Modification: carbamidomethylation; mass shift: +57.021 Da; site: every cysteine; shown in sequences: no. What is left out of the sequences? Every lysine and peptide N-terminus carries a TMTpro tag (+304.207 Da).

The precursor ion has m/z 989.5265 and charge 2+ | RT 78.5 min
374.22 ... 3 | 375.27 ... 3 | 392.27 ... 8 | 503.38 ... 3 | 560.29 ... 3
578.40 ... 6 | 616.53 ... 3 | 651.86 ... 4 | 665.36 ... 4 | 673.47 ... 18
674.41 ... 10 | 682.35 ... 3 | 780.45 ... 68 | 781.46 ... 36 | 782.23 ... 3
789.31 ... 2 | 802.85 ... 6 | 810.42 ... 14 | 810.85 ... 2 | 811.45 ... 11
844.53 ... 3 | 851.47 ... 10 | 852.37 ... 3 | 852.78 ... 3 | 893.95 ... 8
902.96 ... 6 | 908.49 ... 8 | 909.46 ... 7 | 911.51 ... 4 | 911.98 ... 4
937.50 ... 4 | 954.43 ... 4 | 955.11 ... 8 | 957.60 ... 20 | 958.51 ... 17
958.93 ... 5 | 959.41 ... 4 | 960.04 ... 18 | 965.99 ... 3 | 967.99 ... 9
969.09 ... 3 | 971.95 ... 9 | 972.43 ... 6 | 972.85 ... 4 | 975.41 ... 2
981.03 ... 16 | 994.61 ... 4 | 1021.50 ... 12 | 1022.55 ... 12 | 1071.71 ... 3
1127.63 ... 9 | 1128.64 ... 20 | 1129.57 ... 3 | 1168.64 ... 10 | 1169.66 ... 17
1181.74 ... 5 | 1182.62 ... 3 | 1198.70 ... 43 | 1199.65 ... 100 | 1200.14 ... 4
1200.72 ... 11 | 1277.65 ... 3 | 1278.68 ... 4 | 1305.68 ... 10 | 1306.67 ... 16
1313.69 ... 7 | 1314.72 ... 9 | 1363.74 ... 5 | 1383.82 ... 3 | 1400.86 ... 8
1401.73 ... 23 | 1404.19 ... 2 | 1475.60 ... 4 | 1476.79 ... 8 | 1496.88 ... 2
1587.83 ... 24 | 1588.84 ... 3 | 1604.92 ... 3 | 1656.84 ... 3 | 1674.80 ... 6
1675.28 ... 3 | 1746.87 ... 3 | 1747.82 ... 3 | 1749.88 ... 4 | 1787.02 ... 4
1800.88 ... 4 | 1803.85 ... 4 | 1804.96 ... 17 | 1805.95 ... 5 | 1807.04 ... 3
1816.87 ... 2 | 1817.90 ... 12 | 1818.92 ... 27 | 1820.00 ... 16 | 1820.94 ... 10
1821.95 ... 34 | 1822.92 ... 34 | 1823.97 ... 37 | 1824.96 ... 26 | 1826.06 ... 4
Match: SWSDAGLFHGIQTVR
ID confidence: 0.99
Elemental formula: C83[13C]7H137N23[15N]2O25
Precursor mass error: -0.4 ppm
Bonds covered: 13 of 14
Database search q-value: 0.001
Protein match: beta-N-acetylhexosaminidase (KY5_2925c, A0A291Q8Z3)
Protein positions: 136-150
Organism: Streptomyces formicae
Measured neutral mass: 1977.038 Da
Specificity: one end was not made by the enzyme
Matched peaks: 780.45: b4, 1198.70: y11, 781.46: b4 13C, 957.60: y8, 673.47: y6, 810.42: y7, 1021.50: b7, 1305.68: b9, 851.47: b5, 1168.64: b8, 674.41: y6 13C, 1127.63: y10, 392.27: b1, 1400.86: y13, 908.49: b6, 1313.69: y12, 578.40: b2, 1181.74: y11-NH3, 665.36: b3, 1787.02: b14-NH3, 1803.85: b14, 1277.65: a9, 560.29: b2-H2O, 616.53: y5, 375.27: y3, 1182.62: y11-NH3 13C, 1383.82: y13-NH3, 503.38: y4, 852.37: b5 13C

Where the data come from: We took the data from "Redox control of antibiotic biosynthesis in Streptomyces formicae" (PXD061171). The biological source of the sample is Streptomyces formicae. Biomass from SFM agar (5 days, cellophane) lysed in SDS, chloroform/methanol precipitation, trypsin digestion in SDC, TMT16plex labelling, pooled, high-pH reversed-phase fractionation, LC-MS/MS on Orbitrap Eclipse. Recorded for this sample: material: whole-cell biomass; medium: SFM agar; time: 5 days growth. The digest was prepared with trypsin. Instrument = Orbitrap Eclipse; fragmentation = CID. Expect fragment mass errors of up to 0.5 m/z.